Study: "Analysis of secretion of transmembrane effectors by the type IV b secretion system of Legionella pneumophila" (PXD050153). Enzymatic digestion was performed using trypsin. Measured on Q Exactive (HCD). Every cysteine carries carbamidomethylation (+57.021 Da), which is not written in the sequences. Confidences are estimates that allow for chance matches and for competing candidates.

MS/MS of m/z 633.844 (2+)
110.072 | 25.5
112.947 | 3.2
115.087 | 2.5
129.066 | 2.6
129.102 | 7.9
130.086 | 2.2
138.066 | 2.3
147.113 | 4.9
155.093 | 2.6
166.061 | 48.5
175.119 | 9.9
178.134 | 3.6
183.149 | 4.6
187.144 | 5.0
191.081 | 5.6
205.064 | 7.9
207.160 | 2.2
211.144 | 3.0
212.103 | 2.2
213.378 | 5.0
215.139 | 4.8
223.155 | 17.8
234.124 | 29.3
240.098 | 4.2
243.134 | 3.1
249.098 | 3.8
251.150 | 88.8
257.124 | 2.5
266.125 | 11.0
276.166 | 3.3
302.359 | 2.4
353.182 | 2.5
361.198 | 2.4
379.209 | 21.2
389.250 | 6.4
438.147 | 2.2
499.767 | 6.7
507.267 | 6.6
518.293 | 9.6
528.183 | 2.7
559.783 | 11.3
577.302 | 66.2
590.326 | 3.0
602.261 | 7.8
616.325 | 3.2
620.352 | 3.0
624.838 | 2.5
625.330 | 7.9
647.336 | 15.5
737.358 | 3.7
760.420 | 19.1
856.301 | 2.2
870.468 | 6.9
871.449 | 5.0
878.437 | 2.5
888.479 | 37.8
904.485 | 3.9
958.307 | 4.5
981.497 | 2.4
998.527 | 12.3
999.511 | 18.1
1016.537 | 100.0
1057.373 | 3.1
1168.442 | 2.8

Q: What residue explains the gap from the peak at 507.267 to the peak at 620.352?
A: Gap of 113.085 observed, consistent with residue mass 113.084 for leucine or isoleucine (L/I).

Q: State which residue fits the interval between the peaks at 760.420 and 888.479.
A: The gap is 128.059, which matches glutamine (Q), residue mass 128.059.

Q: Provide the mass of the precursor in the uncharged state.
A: (m/z − 1.00728) × 2 = 1265.673 Da.

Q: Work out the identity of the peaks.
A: 110.072 -> immonium H | 175.119 -> y1+ | 187.144 -> LT-CO internal | 215.139 -> LT internal | 223.155 -> a2+ | 243.134 -> IE internal | 251.150 -> b2+ | 257.124 -> QQ internal | 266.125 -> HQ internal | 276.166 -> y2+ | 361.198 -> b3-H2O+ | 379.209 -> b3+ | 389.250 -> y3+ | 499.767 -> y8-H2O++ | 507.267 -> b4+ | 518.293 -> y4+ | 577.302 -> y9++ | 620.352 -> b5+ | 624.838 -> precursor-H2O++ | 625.330 -> precursor-NH3++ | 647.336 -> y5+ | 760.420 -> y6+ | 870.468 -> y7-H2O+ | 871.449 -> y7-NH3+ | 878.437 -> b7+ | 888.479 -> y7+ | 998.527 -> y8-H2O+ | 999.511 -> y8-NH3+ | 1016.537 -> y8+

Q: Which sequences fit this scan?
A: IHQQIEELTR, probability 0.99